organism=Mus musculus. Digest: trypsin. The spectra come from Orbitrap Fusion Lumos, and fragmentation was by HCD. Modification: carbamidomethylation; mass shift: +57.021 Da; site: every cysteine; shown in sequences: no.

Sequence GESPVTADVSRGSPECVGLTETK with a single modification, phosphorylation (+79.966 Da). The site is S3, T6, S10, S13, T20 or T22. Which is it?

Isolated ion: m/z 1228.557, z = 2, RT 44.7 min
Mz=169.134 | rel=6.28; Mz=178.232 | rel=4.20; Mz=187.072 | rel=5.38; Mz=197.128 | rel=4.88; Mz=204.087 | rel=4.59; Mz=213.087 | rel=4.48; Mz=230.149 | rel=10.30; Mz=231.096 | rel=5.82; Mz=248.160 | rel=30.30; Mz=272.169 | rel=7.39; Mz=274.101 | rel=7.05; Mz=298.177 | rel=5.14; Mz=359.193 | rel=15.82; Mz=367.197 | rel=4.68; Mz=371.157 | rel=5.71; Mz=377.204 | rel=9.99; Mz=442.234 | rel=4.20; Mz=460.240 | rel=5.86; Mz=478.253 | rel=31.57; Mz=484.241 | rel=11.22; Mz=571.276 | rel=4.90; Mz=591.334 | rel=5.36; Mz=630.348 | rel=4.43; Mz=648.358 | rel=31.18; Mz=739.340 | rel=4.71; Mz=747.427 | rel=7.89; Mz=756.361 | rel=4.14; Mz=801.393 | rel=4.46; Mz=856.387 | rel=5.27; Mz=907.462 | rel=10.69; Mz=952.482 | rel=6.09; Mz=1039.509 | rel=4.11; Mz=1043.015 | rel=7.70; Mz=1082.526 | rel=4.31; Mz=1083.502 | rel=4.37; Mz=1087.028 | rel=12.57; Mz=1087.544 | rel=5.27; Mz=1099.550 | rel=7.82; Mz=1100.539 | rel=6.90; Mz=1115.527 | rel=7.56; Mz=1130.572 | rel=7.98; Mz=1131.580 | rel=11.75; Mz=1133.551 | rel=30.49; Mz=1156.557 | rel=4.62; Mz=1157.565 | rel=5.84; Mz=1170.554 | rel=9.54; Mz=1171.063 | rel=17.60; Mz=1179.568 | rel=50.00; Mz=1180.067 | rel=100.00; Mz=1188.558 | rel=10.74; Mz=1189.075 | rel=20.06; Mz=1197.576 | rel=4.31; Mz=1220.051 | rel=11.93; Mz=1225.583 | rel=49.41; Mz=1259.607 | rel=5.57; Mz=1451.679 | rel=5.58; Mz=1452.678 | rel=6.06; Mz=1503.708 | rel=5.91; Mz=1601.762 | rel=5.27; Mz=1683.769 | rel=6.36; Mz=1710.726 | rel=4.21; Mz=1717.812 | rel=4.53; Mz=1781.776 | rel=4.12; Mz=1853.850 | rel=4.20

Putting the modification on S13 matches b11 at 1099.550 and b12 at 1156.557; putting it on S10 does not. S13 fits b6 at 571.276, b11 at 1099.550 and b12 at 1156.557; the alternative, T6, fails to. When tested against y4 at 478.253, y6 at 648.358 and y10 at 1133.551, the placement at S13 holds and the placement at T20 does not. Modified at S13: GESPVTADVSRGS[Phospho]PECVGLTETK.

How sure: 98%
Annotated peaks: 248.160: y2, 377.204: y3, 478.253: y4, 591.334: y5, 648.358: y6, 747.427: y7, 907.462: y8, 1133.551: y10, 187.072: b2, 274.101: b3, 371.157: b4, 571.276: b6, 1099.550: b11, 1156.557: b12, 230.149: y2-H2O, 359.193: y3-H2O, 460.240: y4-H2O, 630.348: y6-H2O, 1115.527: y10-H2O, 1259.607: y12-H3PO4, 801.393: y15-H3PO4 2+, 1043.015: y20-H3PO4 2+, 1083.502: y20-NH3 2+, 1082.526: b11-NH3, 1225.583: b13-H3PO4, 1451.679: b15-H3PO4, 1179.568: precursor-H3PO4 2+, 1220.051: precursor-NH3 2+, 169.134: internal PV-CO, 197.128: internal PV, 213.087: internal TE-H2O, 231.096: internal TE, 298.177: internal PVT, 484.241: internal PVTAD, 1157.565: b12 isotope, 1180.067: precursor-H3PO4 2+ isotope, 1452.678: b15-H3PO4 isotope